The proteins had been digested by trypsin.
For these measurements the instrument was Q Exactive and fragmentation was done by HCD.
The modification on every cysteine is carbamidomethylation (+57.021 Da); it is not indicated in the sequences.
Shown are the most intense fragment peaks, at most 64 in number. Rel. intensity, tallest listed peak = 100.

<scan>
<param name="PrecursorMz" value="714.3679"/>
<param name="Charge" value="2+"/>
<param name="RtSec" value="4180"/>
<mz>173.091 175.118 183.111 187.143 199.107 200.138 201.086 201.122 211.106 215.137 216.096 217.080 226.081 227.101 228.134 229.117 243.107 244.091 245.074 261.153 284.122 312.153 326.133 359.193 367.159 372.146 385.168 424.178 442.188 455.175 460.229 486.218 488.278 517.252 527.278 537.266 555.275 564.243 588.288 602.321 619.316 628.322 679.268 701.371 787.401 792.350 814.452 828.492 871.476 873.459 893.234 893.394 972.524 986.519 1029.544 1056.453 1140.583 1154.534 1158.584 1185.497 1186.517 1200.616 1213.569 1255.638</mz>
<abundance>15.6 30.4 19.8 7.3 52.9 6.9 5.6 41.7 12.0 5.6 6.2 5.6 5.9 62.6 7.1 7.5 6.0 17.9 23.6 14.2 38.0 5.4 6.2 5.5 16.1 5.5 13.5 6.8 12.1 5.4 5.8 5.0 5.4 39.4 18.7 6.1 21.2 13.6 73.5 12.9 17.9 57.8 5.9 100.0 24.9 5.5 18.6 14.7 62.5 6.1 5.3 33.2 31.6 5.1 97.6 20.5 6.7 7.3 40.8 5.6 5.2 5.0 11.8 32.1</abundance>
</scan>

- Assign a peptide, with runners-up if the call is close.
  TAPEGTGIIAGGPMR, probability 99%

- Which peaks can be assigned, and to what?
  y1	175.118
y4	460.229
y5	517.252
y6	588.288
y7	701.371
y8	814.452
y9	871.476
y10	972.524
y11	1029.544
y12	1158.584
y13	1255.638
y13^2	628.322
b2	173.091
y12-H2O	1140.583
y13-H2O^2	619.316
PE-CO internal	199.107
GTG internal	216.096
PE internal	227.101
PEG internal	284.122
PEGT internal	385.168
PEGTG internal	442.188
PEGTGI internal	555.275